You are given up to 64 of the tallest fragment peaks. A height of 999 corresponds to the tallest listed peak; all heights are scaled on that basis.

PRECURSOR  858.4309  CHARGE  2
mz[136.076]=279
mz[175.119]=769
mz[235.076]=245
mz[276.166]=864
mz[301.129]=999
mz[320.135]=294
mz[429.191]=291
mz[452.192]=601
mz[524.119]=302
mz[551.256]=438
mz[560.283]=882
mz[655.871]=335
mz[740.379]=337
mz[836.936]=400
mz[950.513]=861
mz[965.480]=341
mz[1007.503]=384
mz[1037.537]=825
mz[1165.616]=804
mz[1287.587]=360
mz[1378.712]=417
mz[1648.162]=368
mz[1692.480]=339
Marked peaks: [(175.12, "y1"), (740.38, "y6"), (950.51, "y8"), (1037.54, "y9"), (1165.62, "y10"), (1378.71, "y12"), (452.19, "b4"), (551.26, "b5"), (320.14, "b3-H2O"), (136.08, "immonium Y")]
ID: AEHNVQSPLPGTFYR 99%
Modified residues: none | Formula: C77H114N22O23 | Theoretical neutral mass: 1714.8427 Da | Intensity explained: 48% | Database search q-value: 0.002 | Order taken from the database: A1-H3, P8-L9, P10-Y14

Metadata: Species sampled: Pseudomonas aeruginosa BWHPSA046. Proteins were digested with trypsin. Mass spectrometer used: Q Exactive Plus. Fragment peaks have been charge-reduced to 1+ wherever their charge could be determined.